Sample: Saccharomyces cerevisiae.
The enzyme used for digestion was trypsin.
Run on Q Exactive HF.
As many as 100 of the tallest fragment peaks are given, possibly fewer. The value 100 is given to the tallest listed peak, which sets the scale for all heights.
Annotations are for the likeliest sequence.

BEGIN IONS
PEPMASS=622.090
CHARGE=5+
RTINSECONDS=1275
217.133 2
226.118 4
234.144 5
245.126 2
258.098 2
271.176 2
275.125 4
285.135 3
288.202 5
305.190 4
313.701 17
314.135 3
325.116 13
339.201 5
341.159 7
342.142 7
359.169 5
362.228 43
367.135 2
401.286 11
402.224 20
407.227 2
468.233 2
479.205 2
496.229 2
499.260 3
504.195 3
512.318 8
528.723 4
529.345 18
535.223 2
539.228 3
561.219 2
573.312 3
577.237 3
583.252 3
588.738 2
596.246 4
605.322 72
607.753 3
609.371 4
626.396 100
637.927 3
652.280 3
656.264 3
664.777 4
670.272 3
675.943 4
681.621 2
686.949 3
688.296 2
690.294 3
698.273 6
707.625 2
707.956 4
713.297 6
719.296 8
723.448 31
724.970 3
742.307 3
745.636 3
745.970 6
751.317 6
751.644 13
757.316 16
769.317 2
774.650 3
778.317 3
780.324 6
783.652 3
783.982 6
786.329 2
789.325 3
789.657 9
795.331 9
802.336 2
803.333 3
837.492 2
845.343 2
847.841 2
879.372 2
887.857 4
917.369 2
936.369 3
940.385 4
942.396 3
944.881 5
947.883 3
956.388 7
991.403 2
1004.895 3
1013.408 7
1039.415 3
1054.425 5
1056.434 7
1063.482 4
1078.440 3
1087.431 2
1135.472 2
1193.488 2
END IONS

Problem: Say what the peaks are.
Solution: internal PF-CO = 217.133, internal PQ = 226.118, internal PF = 245.126, y(2)-NH3 = 271.176, internal HH = 275.125, internal FH = 285.135, y(2) = 288.202, y(5)-NH3++ = 305.190, y(5)++ = 313.701, internal PQL = 339.201, b(3)-H2O = 341.159, b(3)-NH3 = 342.142, b(3) = 359.169, y(6)++ = 362.228, internal HND = 367.135, y(3) = 401.286, a(4) = 468.233, b(4)-NH3 = 479.205, b(4) = 496.229, internal HHND = 504.195, y(4)-NH3 = 512.318, b(9)++ = 528.723, y(4) = 529.345, b(10)-NH3++ = 588.738, y(5)-NH3 = 609.371, y(5) = 626.396, b(17)+++ = 690.294, b(18)+++ = 719.296, y(6) = 723.448, b(19)+++ = 757.316, b(20)+++ = 795.331, y(7) = 837.492, b(9)-NH3 = 1039.415, b(9) = 1056.434, b(18)++ = 1078.440, b(19)++ = 1135.472, b(10) = 1193.488

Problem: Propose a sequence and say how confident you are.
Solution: NPFHGHHNDHHHDRENSSNNPPQLIR
How sure: almost certain, 99%

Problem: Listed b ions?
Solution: b3, b4, b9, b10, b17, b18, b19 and b20.

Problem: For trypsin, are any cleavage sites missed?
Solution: Yes, 1; the enzyme did not cut after R14.

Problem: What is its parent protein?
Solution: Serine/threonine-protein kinase HRK1 (HRK1, Q08732), residues 8 to 33.

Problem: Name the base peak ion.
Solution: m/z 626.396 is y(5): the last 5 residues (PQLIR), charge 1+.